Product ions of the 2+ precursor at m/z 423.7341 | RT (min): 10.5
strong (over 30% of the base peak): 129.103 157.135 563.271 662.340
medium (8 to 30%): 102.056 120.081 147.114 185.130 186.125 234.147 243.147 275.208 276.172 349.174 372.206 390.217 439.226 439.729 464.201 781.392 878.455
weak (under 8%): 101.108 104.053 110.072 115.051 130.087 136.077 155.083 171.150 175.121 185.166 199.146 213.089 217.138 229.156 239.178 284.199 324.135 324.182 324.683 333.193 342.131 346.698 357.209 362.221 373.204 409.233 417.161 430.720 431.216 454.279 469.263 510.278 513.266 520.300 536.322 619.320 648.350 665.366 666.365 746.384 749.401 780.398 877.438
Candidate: ALVVDDSK
Confidence in the match: very high, 99%
Mods: none | Molecular formula: C36H63N9O14 | Calculated monoisotopic mass: 845.4494 Da | Precursor error: +5.0 ppm | Bond coverage: 6 of 7 | Source protein: Two-component system response regulator (C3Y92_07975, A0A4P6HJ97) | Location: 129-136 | Order not shown by the fragments: A1-L2
Peak annotations: imm(K) 101.108; y1-H2O 129.103; y1-NH3 130.087; y1 147.114; a2 157.135; b2 185.130; y2 234.147; b3 284.199; y3 349.174; internal-VDDS 417.161; y4 464.201; y5 563.271; y6 662.340

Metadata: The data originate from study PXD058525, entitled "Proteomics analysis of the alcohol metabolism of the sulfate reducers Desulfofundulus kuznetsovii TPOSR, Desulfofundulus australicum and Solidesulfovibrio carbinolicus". Recorded for this sample: material: cells; genotype: wild type; treatment: electron donor: ethanol; dose: 20 mM; medium: sulfate basal medium with cobalt and vitamin B12; time: mid-exponential phase. Enzyme used for proteolysis: trypsin. Recorded with HCD fragmentation (instrument: Orbitrap Exploris 480).